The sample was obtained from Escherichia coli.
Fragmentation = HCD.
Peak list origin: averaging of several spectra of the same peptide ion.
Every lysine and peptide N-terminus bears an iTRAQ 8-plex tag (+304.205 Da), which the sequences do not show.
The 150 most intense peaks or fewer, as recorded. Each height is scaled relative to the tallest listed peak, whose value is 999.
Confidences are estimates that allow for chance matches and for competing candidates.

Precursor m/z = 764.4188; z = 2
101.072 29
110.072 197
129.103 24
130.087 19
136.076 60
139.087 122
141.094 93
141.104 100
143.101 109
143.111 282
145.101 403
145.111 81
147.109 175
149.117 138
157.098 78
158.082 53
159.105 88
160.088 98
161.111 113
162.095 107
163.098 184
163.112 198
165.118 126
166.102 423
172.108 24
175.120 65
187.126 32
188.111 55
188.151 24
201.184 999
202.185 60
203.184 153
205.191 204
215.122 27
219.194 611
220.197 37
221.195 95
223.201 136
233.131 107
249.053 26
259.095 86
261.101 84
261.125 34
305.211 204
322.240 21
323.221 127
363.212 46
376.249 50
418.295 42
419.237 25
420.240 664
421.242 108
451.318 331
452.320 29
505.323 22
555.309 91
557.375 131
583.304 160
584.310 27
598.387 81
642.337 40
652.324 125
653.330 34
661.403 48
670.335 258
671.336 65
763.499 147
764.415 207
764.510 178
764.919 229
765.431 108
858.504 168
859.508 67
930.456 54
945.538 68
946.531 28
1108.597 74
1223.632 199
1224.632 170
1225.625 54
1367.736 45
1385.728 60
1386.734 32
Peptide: DYSPYFK, probability 99%
Mods: only the fixed ones; Chemical formula: C59[13C]14H106N14[15N]2O19; Monoisotopic mass: 1526.8231 Da; Bonds covered: 5 of 6
Ions assigned: b1 = 420.240; y1 = 451.318; b3 = 670.335; precursor 2+ M+1 = 764.919; precursor 2+ = 764.415; whole tag = 305.211; y4 = 858.504; b2 = 583.304; b3-H2O = 652.324; b1 M+1 = 421.242; precursor 2+ M+2 = 765.431; a2 = 555.309; y2 = 598.387; y6 = 1108.597; y5 = 945.538; y4 M+1 = 859.508; b3 M+1 = 671.336; Imm-Y = 136.076; b5 = 930.456; a3 = 642.337; b3-H2O M+1 = 653.330; y1 M+1 = 452.320; y5 M+1 = 946.531; b2 M+1 = 584.310